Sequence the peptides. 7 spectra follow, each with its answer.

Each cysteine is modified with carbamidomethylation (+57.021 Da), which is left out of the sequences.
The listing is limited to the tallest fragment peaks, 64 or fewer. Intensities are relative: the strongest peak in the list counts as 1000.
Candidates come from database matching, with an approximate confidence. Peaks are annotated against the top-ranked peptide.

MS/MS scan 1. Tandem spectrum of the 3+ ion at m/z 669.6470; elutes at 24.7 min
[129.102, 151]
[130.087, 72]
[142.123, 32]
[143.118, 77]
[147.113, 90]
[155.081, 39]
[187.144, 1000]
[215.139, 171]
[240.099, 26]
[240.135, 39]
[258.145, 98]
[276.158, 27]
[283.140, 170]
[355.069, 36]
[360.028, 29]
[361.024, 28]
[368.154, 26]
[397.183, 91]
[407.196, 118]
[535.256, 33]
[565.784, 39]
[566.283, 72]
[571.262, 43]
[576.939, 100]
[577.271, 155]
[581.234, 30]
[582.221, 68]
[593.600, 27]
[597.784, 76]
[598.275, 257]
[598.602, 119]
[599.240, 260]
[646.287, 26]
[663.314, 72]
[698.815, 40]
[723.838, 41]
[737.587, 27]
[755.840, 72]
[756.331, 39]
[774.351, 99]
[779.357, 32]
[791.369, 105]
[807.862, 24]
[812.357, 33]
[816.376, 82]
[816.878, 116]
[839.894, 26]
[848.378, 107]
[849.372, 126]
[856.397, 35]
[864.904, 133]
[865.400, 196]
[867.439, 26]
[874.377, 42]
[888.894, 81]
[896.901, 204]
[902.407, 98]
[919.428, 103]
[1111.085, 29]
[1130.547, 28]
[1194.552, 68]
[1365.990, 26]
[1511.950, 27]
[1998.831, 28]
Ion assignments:
- 129.102: y1-H2O
- 130.087: y1-NH3
- 147.113: y1
- 155.081: internal-PG
- 187.144: a2
- 215.139: b2
- 258.145: y2-H2O
- 276.158: y2
- 283.140: internal-PGQ
- 397.183: internal-PGQN
- 407.196: y3
- 535.256: y4
- 565.784: y9-CH4SO²⁺
- 597.784: y9²⁺
- 599.240: internal-PGQNSD
- 646.287: y5-NH3
- 663.314: y5
- 698.815: y11²⁺
- 723.838: y12-CH4SO²⁺
- 755.840: y12²⁺
- 774.351: y6-NH3
- 791.369: y6
- 816.376: y14-CH4SO²⁺
- 816.878: y14-CH4SO²⁺+i
- 848.378: y14²⁺
- 864.904: y15-CH4SO²⁺
- 865.400: y15-CH4SO²⁺+i
- 896.901: y15²⁺
- 902.407: y7-NH3
- 919.428: y7
- 1194.552: y9
Interpretation: TLPGQNSDM[Oxidation]KQQQQMEK
Confidence in the match: 0.99
Elemental formula: C80H135N25O31S2; Organism: Homo sapiens

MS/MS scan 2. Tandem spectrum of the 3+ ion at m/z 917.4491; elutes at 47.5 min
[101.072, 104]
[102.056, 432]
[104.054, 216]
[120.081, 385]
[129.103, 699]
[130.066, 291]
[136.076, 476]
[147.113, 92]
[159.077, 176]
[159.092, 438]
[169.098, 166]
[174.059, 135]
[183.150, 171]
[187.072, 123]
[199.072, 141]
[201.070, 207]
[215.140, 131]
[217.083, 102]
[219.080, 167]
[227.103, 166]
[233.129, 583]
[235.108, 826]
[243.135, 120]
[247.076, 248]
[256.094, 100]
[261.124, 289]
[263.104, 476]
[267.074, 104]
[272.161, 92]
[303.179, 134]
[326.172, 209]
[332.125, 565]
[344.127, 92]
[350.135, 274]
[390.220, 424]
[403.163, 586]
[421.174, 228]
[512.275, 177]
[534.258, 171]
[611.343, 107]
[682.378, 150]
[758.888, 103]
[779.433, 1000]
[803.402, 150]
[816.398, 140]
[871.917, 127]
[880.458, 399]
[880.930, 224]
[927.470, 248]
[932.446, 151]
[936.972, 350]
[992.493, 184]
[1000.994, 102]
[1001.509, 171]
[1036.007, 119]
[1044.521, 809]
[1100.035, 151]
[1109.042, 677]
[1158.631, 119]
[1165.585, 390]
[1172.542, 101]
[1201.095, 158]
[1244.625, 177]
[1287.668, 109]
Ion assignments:
- 101.072: imm Q
- 102.056: imm E
- 120.081: imm F
- 129.103: y1-H2O
- 147.113: y1
- 159.077: internal-SA
- 199.072: internal-ES-H2O
- 215.140: internal-LE-CO
- 217.083: internal-ES
- 235.108: a2
- 243.135: internal-LE
- 263.104: b2
- 272.161: internal-SAL
- 332.125: b3-H2O
- 350.135: b3
- 403.163: b4-H2O
- 421.174: b4
- 534.258: b5
- 758.888: y12²⁺
- 803.402: y6
- 816.398: y13²⁺
- 871.917: y14-NH3²⁺
- 932.446: y7
- 936.972: y15²⁺
- 992.493: y16-NH3²⁺
- 1000.994: y16²⁺
- 1036.007: y17-NH3²⁺
- 1044.521: y17²⁺
- 1100.035: y18-H2O²⁺
- 1109.042: y18²⁺
- 1158.631: y9
- 1165.585: y19²⁺
- 1201.095: y20²⁺
- 1244.625: y21²⁺
- 1287.668: y10
Interpretation: DFSALESQLQDTQELLQ[Deamidated]EENRQK
Confidence in the match: 0.90
Elemental formula: C115H184N32O46; Organism: Homo sapiens

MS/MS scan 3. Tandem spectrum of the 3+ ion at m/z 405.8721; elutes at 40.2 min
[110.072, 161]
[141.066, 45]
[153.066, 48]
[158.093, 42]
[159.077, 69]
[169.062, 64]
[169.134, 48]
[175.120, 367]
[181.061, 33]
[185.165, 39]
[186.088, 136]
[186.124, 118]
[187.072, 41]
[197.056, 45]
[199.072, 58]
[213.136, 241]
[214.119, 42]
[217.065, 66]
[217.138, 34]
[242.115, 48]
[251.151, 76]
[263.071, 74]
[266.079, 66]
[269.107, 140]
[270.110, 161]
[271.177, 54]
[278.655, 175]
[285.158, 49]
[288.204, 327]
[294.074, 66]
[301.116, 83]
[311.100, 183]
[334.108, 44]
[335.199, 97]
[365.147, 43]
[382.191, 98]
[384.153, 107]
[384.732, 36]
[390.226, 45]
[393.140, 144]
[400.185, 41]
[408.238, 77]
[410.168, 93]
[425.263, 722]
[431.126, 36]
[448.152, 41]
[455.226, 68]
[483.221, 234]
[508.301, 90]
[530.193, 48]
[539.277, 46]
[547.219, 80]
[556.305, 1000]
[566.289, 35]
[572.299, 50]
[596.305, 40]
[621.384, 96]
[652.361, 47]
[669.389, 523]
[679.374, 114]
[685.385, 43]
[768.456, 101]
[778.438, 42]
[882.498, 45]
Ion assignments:
- 110.072: imm H
- 158.093: y1-NH3
- 159.077: internal-DA-CO
- 175.120: y1
- 186.088: internal-AN
- 186.124: internal-NV-CO
- 187.072: internal-DA
- 199.072: b2-CH4SO
- 213.136: y3²⁺
- 214.119: internal-NV
- 251.151: internal-HL
- 263.071: b2
- 269.107: internal-MH
- 270.110: b3-CH4SO
- 271.177: y2-NH3
- 278.655: y4²⁺
- 285.158: internal-ANV
- 288.204: y2
- 301.116: internal-DAN
- 334.108: b3
- 335.199: y5²⁺
- 382.191: internal-LMH
- 384.153: b4-CH4SO
- 384.732: y6²⁺
- 400.185: internal-DANV
- 408.238: y3-NH3
- 425.263: y3
- 431.126: b4-NH3
- 448.152: b4
- 483.221: b5-CH4SO
- 530.193: b5-NH3
- 539.277: y4-NH3
- 547.219: b5
- 556.305: y4
- 596.305: b6-CH4SO
- 652.361: y5-NH3
- 669.389: y5
- 768.456: y6
- 882.498: y7
Interpretation: M[Oxidation]DANVLMHLR
Confidence in the match: 0.99
Elemental formula: C50H86N16O15S2; Organism: Homo sapiens

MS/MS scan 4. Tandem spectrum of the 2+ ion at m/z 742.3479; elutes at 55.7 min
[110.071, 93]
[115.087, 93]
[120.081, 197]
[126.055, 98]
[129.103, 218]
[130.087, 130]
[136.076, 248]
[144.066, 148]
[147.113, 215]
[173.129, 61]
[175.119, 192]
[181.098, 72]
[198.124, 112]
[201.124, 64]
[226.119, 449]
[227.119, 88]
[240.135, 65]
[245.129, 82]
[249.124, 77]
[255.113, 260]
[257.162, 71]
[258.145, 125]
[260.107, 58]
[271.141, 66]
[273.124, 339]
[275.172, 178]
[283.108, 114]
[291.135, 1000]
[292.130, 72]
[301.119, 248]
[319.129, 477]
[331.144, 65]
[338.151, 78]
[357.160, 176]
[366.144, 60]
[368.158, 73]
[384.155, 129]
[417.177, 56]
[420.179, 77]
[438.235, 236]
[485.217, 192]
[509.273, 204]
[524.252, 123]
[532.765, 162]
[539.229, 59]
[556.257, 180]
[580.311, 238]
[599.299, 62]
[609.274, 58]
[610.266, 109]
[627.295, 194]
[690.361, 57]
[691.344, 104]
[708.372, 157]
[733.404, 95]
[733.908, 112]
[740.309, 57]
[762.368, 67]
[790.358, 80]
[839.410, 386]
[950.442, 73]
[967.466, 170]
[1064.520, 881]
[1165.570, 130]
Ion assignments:
- 120.081: imm F
- 129.103: y1-H2O
- 130.087: y1-NH3
- 136.076: imm Y
- 144.066: a1
- 147.113: y1
- 198.124: internal-PQ-CO
- 226.119: internal-PQ
- 249.124: internal-FT
- 257.162: y2-H2O
- 258.145: y2-NH3
- 260.107: internal-QM
- 271.141: internal-QAA
- 275.172: y2
- 291.135: a2
- 292.130: internal-YQ
- 301.119: b2-H2O
- 319.129: b2
- 331.144: internal-MQA
- 357.160: internal-PQM
- 420.179: b3
- 438.235: y3
- 485.217: internal-PQMQ
- 509.273: y4
- 524.252: y9-NH3²⁺
- 532.765: y9²⁺
- 556.257: internal-PQMQA
- 580.311: y5
- 627.295: internal-PQMQAA
- 691.344: y6-NH3
- 708.372: y6
- 839.410: y7
- 950.442: y8-NH3
- 967.466: y8
- 1064.520: y9
- 1165.570: y10
Interpretation: [Acetyl]-EFTPQMQAAYQK
Confidence in the match: 0.99
Elemental formula: C66H98N16O21S; Organism: Homo sapiens

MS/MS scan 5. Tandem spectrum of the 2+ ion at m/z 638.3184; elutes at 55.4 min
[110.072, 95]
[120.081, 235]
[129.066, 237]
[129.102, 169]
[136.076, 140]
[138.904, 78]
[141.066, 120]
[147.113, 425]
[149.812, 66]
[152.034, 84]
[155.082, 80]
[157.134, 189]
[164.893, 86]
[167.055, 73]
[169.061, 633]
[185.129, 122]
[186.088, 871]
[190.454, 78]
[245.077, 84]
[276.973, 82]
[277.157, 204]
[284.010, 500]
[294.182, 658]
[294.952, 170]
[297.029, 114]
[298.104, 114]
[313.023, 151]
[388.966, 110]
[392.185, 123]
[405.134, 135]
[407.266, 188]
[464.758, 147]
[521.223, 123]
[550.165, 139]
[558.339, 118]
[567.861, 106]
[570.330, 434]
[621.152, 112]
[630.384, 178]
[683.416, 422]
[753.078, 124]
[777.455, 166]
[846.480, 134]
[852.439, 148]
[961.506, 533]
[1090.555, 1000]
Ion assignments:
- 120.081: imm F
- 129.102: y1-H2O
- 136.076: imm Y
- 147.113: y1
- 169.061: b2-NH3
- 186.088: b2
- 245.077: internal-ED
- 277.157: y2-NH3
- 294.182: y2
- 298.104: b3-NH3
- 392.185: internal-DYI
- 407.266: y3
- 521.223: internal-EDYI
- 570.330: y4
- 683.416: y5
- 846.480: y6
- 961.506: y7
- 1090.555: y8
Interpretation: GQEDYIYLFK
Confidence in the match: 0.99
Elemental formula: C61H86N12O18; Organism: Homo sapiens

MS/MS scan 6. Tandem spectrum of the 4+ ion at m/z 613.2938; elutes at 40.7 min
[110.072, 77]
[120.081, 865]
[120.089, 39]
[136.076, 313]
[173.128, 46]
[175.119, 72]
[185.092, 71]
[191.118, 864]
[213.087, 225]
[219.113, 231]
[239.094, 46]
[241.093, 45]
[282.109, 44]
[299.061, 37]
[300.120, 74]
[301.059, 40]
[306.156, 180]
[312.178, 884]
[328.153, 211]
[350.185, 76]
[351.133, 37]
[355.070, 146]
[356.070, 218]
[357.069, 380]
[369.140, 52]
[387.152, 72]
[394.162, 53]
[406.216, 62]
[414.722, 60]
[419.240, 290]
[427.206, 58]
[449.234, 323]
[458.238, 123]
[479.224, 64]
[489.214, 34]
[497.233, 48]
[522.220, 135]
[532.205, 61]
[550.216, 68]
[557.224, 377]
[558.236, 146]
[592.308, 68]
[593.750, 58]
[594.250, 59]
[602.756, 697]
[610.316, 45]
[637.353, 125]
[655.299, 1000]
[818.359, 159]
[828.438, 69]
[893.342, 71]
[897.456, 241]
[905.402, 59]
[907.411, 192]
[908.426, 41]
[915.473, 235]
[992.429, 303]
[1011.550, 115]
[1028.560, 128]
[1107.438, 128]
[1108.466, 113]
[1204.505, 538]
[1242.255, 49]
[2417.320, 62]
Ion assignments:
- 110.072: imm H
- 120.081: imm F
- 136.076: imm Y
- 175.119: y1
- 185.092: internal-PS
- 191.118: a2
- 213.087: internal-PD
- 219.113: b2
- 282.109: internal-PDS-H2O
- 300.120: internal-PDS
- 306.156: internal-PAH
- 312.178: y2
- 328.153: y5²⁺
- 387.152: internal-PDSS
- 419.240: internal-PAHL
- 427.206: y3
- 497.233: internal-PPSQS
- 550.216: internal-PDSSY
- 558.236: y4
- 593.750: y10-H2O²⁺
- 594.250: y10-NH3²⁺
- 602.756: y10²⁺
- 610.316: internal-PPSQSI
- 637.353: b6
- 655.299: y5
- 818.359: y6
- 905.402: y7
- 907.411: y16²⁺
- 992.429: y8
- 1107.438: y9
- 1204.505: y10
Interpretation: AFPAHLPPSQSIPDSSYPMDHR
Confidence in the match: 0.99
Elemental formula: C109H160N30O33S; Organism: Homo sapiens

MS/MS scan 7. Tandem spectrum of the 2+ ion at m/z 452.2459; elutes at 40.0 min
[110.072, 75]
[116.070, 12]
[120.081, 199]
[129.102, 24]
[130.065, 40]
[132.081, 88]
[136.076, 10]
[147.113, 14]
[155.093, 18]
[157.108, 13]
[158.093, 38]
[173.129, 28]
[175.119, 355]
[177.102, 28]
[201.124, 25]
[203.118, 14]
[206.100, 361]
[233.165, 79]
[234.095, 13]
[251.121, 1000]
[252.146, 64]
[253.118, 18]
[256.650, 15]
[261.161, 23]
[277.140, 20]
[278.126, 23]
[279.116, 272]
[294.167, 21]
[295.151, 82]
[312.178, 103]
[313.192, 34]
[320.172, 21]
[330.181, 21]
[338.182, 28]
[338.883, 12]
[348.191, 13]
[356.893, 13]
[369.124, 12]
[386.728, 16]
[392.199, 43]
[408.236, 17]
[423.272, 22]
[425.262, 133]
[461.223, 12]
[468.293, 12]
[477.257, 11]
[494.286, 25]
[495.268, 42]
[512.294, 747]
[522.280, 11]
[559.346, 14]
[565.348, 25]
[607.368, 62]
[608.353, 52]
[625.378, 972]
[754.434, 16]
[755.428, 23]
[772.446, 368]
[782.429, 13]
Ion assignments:
- 110.072: imm H
- 120.081: imm F
- 157.108: y1-H2O
- 158.093: y1-NH3
- 173.129: internal-LS-CO
- 175.119: y1
- 201.124: internal-LS
- 233.165: internal-FL-CO
- 251.121: a2
- 256.650: y4²⁺
- 261.161: internal-FL
- 279.116: b2
- 294.167: y2-H2O
- 295.151: y2-NH3
- 312.178: y2
- 313.192: y5²⁺
- 320.172: internal-SIH-H2O
- 330.181: internal-FLS-H2O
- 338.182: internal-SIH
- 348.191: internal-FLS
- 386.728: y6²⁺
- 392.199: b3
- 408.236: y3-NH3
- 425.262: y3
- 461.223: b4-H2O
- 494.286: y4-H2O
- 495.268: y4-NH3
- 512.294: y4
- 607.368: y5-H2O
- 608.353: y5-NH3
- 625.378: y5
- 754.434: y6-H2O
- 772.446: y6
Interpretation: MFLSIHR
Confidence in the match: 0.99
Elemental formula: C41H66N12O9S; Organism: Homo sapiens

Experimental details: Sample source (organism): Homo sapiens. Protease used: trypsin. Fragmentation | HCD.